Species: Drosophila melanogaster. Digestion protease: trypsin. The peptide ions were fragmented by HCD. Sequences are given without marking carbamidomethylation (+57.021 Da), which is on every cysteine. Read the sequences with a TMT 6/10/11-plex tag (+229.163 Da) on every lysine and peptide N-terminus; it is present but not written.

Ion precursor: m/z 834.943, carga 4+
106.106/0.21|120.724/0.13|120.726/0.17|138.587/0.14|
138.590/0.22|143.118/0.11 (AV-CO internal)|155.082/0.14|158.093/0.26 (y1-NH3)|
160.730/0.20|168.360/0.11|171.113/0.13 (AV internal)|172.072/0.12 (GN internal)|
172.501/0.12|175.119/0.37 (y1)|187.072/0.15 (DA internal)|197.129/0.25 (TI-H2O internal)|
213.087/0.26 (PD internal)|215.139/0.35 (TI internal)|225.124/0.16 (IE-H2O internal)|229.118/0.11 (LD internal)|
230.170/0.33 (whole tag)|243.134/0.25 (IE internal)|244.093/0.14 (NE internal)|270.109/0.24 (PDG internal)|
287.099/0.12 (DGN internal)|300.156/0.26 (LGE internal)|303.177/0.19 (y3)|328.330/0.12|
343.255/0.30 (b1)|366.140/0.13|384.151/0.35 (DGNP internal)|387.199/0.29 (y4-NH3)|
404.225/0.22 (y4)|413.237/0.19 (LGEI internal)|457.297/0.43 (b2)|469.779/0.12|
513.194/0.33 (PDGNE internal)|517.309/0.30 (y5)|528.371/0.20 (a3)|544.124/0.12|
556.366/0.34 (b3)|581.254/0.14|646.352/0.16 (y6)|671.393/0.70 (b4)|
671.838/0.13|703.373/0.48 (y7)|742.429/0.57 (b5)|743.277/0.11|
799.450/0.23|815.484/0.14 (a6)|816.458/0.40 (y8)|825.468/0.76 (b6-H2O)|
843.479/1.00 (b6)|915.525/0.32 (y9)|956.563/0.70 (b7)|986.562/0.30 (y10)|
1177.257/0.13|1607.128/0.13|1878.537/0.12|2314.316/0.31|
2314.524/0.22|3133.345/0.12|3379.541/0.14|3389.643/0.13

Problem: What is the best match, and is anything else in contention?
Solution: LNVDATIIELDGNPDGNEIQAVLGEITGAR, 0.99

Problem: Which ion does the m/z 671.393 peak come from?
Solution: The signal at m/z 671.393 is annotated b4: the first 4 residues (LNVD), charge 1+.

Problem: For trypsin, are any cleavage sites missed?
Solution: None present.

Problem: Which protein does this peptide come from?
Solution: Glutaredoxin-2, mitochondrial (Grx1, Q9VVT6), residues 53 to 82.